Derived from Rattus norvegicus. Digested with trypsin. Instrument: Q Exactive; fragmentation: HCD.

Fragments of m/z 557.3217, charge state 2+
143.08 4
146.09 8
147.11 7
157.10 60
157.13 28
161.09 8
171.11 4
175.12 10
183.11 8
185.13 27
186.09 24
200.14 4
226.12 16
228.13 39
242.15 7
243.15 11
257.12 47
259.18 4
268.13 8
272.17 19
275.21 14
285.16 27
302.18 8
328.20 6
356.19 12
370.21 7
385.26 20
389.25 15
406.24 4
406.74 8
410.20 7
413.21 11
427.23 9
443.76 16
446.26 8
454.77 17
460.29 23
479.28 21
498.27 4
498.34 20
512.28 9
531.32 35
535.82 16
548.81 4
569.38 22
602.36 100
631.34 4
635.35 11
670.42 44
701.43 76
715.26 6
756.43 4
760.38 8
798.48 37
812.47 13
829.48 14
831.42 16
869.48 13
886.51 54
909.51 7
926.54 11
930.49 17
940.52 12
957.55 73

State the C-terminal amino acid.
K (lysine).

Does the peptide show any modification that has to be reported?
Yes. Reportable: carbamylation on the N-terminus.

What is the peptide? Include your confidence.
[+43.0058]-IAGQVAAANKK 90%

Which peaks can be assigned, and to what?
147.11 y1 +K
275.21 y2 +K
389.25 y3 +N
460.29 y4 +A
531.32 y5 +A
602.36 y6 +A
701.43 y7 +V
829.48 y8 +Q
886.51 y9 +G
443.76 y9 2+
957.55 y10 +A
479.28 y10 2+
157.10 b1 +[+43.0058]-I
228.13 b2 +A
285.16 b3 +G
413.21 b4 +Q
512.28 b5 +V
406.74 y8-NH3 2+
869.48 y9-NH3
940.52 y10-NH3
200.14 a2
548.81 precursor-NH3 2+
143.08 int(AA)
171.11 int(VA)
186.09 int(GQ)
242.15 int(VAA)
243.15 int(NK)
257.12 int(AGQ)
356.19 int(AGQV)
370.21 int(QVAA)

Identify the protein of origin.
Small ribosomal subunit protein eS19 (Rps19, P17074), residues 134 to 144; it is shared, with other genes numbering 7.

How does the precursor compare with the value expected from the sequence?
Theoretical m/z 557.3224; mass error -1.2 ppm.